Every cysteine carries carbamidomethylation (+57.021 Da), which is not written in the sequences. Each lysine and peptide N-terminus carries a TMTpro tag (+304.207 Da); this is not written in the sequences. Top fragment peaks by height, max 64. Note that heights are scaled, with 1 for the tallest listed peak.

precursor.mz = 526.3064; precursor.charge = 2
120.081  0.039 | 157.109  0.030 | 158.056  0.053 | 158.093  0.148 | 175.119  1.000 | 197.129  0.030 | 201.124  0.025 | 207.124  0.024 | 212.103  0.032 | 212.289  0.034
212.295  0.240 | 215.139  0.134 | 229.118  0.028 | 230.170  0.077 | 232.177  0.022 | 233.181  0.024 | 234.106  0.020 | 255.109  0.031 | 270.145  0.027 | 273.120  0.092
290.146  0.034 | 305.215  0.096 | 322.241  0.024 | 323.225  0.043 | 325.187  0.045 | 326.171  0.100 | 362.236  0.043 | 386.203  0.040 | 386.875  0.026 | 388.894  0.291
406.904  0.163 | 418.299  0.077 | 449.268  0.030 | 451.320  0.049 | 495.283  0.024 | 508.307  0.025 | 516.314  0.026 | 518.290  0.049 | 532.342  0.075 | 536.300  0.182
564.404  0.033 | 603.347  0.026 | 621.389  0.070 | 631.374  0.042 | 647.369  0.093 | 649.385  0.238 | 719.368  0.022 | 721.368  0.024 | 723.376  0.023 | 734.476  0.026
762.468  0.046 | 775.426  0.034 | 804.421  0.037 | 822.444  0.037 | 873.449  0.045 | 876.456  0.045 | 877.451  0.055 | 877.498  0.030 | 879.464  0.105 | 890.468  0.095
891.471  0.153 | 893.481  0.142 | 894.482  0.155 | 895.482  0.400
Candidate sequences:
* GSSILDR [possible]
* GSSLLDR [unlikely]
Leucine and isoleucine cannot be told apart here.
Precursor neutral mass: 1050.598 Da
Peak labels (first sequence):
175.119: y1
649.385: b4
536.300: b3
158.093: y1-17
305.215: whole tag
273.120: y2-17
621.389: a4
518.290: b3-18
762.468: b5
362.236: b1
631.374: b4-18
386.203: y3-17
290.146: y2
157.109: y1-18
877.498: b6
449.268: b2
516.314: y4
734.476: a5
603.347: y5
508.307: a3

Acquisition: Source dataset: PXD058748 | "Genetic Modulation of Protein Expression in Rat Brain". Sample species: Rattus norvegicus. Conditions of this sample: material: whole brain. Enzyme used for proteolysis: trypsin. Recorded with HCD fragmentation (instrument: Orbitrap Fusion).